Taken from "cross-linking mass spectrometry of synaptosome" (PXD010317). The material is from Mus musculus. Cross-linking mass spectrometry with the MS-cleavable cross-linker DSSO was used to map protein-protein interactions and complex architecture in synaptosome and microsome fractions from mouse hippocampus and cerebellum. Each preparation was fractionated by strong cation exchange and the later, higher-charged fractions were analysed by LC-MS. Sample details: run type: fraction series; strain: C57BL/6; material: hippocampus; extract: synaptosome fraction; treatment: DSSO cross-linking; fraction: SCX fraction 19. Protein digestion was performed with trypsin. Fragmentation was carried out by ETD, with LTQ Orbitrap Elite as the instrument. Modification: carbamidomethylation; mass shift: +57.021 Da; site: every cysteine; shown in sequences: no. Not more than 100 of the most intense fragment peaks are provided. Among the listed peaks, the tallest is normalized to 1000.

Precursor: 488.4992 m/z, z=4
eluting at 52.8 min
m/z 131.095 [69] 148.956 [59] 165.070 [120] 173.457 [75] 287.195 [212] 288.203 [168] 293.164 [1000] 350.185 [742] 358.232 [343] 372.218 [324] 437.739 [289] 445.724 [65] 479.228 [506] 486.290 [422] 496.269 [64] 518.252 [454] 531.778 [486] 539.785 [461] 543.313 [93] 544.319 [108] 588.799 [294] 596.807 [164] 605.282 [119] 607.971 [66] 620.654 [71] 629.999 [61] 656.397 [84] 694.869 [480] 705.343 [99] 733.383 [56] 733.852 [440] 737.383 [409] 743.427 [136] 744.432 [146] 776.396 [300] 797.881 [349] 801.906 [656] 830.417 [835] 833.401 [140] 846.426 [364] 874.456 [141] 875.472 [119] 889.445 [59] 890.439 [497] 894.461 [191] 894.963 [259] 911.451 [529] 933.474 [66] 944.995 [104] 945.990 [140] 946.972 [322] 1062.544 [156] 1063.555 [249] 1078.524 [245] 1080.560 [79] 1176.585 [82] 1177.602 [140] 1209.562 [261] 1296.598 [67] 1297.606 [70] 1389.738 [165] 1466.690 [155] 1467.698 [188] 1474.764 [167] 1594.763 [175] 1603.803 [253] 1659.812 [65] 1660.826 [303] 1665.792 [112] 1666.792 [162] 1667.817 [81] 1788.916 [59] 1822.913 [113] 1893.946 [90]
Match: M(ox)KGETPVNSTMSIGQARK - firm, 99%
PTMs: oxidation on M1; Calculated monoisotopic mass: 1949.9663 Da; Mass error: +0.7 ppm; Share of listed intensity explained: 79%; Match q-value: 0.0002; Protein: Guanine nucleotide-binding protein G(I)/G(S)/G(O) subunit gamma-3 (Gng3, P63216); Location: 1-18; Organism: Mus musculus; Neutral mass: 1949.968 Da; Stretches of unproven order: T5-V7, S9-T10
Peak labels:
  131.095 z1+
  287.195 z2+
  358.232 z3+
  486.290 z4+
  543.313 z5+
  656.397 z6+
  743.427 z7+
  372.218 z7++
  437.739 z8++
  1062.544 z10+
  531.778 z10++
  1176.585 z11+
  588.799 z11++
  737.383 z14++
  801.906 z15++
  1659.812 z16+
  830.417 z16++
  894.461 z17++
  165.070 c1+
  293.164 c2+
  350.185 c3+
  479.228 c4+
  776.396 c7+
  890.439 c8+
  445.724 c8++
  1078.524 c10+
  1209.562 c11+
  605.282 c11++
  1296.598 c12+
  705.343 c13++
  1466.690 c14+
  733.852 c14++
  1594.763 c15+
  797.881 c15++
  1665.792 c16+
  833.401 c16++
  911.451 c17++
  607.971 c17+++
  288.203 z2+H+
  544.319 z5+H+
  744.432 z7+H+
  875.472 z8+H+
  1063.555 z10+H+
  1177.602 z11+H+
  1474.764 z14+H+
  1603.803 z15+H+
  1660.826 z16+H+
  1788.916 z17+H+
  894.963 z17++ 13C
  1297.606 c12+ 13C
  1467.698 c14+ 13C
  1666.792 c16+ 13C